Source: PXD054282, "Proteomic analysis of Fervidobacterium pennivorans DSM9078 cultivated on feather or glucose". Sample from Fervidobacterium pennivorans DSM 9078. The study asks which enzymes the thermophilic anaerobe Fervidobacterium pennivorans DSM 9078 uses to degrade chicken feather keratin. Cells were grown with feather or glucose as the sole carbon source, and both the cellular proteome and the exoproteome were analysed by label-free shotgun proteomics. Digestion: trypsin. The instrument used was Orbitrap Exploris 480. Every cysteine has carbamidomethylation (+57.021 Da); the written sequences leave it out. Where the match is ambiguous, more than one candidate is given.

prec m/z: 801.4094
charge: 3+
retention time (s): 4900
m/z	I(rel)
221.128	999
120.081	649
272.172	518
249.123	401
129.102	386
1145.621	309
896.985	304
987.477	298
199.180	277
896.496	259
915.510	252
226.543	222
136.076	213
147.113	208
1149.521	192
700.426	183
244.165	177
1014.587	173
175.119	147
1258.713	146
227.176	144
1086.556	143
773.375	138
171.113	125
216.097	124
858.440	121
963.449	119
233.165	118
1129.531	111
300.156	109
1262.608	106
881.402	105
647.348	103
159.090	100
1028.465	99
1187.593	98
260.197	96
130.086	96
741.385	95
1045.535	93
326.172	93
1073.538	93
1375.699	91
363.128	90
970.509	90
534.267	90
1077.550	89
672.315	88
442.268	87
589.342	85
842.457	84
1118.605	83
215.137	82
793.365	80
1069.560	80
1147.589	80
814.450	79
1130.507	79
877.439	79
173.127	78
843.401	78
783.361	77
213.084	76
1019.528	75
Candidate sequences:
1. TFTNM(ox)PIDAHLMVTNPTELIK, 90%
Modifications: oxidation on M5
Molecular formula: C106H172N26O33S2
Cleavages seen: 9 of 20
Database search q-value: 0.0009
From protein: Ribulose-phosphate 3-epimerase (rpe, H9UCF7)
Protein positions: 55-75
Neutral mass: 2401.206 Da
Assigned peaks: {"y1": 147.11, "y2": 260.20, "y6": 700.43, "y8": 915.51, "y9": 1014.59, "y10": 1145.62, "y11": 1258.71, "y16^2": 896.50, "y19^2": 1077.55, "b2": 249.12, "y1-18": 129.10, "y1-17": 130.09, "b15-17^2": 843.40, "a2": 221.13, "internal-IDA": 300.16, "internal-PID": 326.17, "internal-PIDAH": 534.27, "internal-PIDAHL": 647.35, "Imm-F": 120.08}
Probable co-eluting peptide: LLSEGKDVINFTVGEPDFPTPK/3 at m/z 801.75, with b2 227.18, y2 244.17, y4 442.27, b8 842.46, y9 987.48, y11 1187.59